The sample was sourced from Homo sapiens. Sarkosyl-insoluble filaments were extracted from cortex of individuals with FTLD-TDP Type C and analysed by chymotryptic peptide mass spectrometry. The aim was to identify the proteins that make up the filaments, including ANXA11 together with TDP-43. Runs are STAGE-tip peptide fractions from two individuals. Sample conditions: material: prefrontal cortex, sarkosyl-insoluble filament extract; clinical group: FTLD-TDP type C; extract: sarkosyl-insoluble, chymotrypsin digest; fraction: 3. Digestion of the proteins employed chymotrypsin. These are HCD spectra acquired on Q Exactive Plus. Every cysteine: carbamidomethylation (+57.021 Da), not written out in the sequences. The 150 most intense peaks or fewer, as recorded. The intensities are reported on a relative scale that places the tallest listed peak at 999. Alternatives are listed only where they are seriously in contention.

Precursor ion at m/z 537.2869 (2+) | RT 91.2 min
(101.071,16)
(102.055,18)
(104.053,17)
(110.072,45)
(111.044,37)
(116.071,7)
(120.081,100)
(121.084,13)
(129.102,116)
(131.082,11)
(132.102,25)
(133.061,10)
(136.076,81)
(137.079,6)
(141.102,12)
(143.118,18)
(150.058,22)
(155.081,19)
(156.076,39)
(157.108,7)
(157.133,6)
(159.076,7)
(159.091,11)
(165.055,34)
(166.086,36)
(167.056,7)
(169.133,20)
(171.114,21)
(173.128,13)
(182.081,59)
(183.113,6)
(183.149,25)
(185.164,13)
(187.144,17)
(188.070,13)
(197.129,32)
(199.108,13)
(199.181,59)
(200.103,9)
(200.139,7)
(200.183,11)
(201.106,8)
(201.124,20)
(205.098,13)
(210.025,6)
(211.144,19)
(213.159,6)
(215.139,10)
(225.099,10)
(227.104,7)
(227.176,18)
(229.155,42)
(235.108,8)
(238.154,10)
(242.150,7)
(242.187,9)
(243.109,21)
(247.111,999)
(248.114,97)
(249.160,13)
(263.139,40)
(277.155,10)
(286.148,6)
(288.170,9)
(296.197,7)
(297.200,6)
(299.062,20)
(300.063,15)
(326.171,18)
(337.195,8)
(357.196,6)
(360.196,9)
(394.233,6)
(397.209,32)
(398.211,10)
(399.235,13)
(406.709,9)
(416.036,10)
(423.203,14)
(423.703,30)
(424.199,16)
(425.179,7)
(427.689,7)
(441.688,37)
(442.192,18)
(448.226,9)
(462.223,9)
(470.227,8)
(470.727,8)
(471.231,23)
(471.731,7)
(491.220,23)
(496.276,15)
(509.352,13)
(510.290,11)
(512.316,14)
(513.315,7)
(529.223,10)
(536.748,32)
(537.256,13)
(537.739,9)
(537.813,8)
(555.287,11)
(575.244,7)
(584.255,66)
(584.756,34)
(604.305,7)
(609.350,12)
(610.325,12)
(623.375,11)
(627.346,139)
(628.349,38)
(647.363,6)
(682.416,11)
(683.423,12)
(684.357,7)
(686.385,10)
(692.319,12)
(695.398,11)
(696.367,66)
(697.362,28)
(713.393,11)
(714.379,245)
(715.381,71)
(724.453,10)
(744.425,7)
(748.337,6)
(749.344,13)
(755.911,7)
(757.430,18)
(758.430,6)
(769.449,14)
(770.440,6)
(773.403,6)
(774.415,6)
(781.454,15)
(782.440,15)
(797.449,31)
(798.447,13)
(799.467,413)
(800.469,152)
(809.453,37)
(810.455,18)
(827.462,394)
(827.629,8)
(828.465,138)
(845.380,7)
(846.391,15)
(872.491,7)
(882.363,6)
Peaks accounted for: imm E (102.055) | imm M (104.053) | y1 (150.058) | internal-SL-28 (173.128) | internal-SL-18 (183.113) | internal-LP-28 (183.149) | internal-LL-28 (199.181) | internal-LL-28 isotope (200.183) | internal-SL (201.124) | internal-LP (211.144) | internal-LL (227.176) | y2 (247.111) | y2 isotope (248.114) | b2 (286.148) | y3 (360.196) | b3 (399.235) | b4 (512.316) | b4 isotope (513.315) | b5-17 (610.325) | b5 (627.346) | b5 isotope (628.349) | a6 (686.385) | b6-18 (696.367) | b6 (714.379) | b6 isotope (715.381) | a7 (799.467) | a7 isotope (800.469) | b7-18 (809.453) | b7-18 isotope (810.455) | b7 (827.462) | b7 isotope (828.465)
Likeliest peptide: RELLDSLPM (0.99)
Mods: none | Taxon: Homo sapiens | Measured neutral mass: 1072.559 Da | Residues the ladder does not order: R1-E2